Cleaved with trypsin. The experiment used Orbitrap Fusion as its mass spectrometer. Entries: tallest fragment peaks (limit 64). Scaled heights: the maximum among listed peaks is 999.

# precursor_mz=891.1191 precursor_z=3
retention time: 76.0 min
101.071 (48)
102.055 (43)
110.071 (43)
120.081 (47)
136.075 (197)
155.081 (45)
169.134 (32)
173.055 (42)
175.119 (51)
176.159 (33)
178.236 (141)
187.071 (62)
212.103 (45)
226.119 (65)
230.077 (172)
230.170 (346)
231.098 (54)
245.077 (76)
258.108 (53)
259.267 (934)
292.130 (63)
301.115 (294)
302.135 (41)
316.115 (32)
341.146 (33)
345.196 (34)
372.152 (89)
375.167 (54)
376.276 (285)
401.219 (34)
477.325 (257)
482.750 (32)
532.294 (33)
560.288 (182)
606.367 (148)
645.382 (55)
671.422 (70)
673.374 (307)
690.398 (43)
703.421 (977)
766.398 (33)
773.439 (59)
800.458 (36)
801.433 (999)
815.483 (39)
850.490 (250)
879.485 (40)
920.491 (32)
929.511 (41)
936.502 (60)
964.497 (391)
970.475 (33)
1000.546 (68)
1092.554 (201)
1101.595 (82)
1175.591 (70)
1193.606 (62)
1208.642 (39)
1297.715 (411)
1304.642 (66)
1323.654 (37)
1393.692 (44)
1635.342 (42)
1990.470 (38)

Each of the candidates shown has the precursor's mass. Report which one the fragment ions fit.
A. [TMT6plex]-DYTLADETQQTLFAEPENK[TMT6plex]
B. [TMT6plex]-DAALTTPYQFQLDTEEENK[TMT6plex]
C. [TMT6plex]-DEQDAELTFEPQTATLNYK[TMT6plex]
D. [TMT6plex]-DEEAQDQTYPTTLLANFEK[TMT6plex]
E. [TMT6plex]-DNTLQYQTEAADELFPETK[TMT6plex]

Candidate E, [TMT6plex]-DNTLQYQTEAADELFPETK[TMT6plex]. Totals of matched b and y ions: 3 for A, 2 for B, 2 for C, 2 for D and 13 for E.

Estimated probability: 0.99
What each peak is: y1 376.276, y2 477.325, y3 606.367, y4 703.421, y5 850.490, b1 345.196, b3 560.288, b4 673.374, b5 801.433, b6 964.497, b7 1092.554, b8 1193.606, b10 1393.692, b8-18 1175.591, b9-18 1304.642, a3 532.294, a4 645.382, a5 773.439, a6 936.502, AD internal 187.071, TE internal 231.098, DE internal 245.077, AAD internal 258.108, QY internal 292.130, TEA internal 302.135, ADE internal 316.115, imm(Q) 101.071, imm(E) 102.055, imm(F) 120.081, imm(Y) 136.075, whole tag 230.170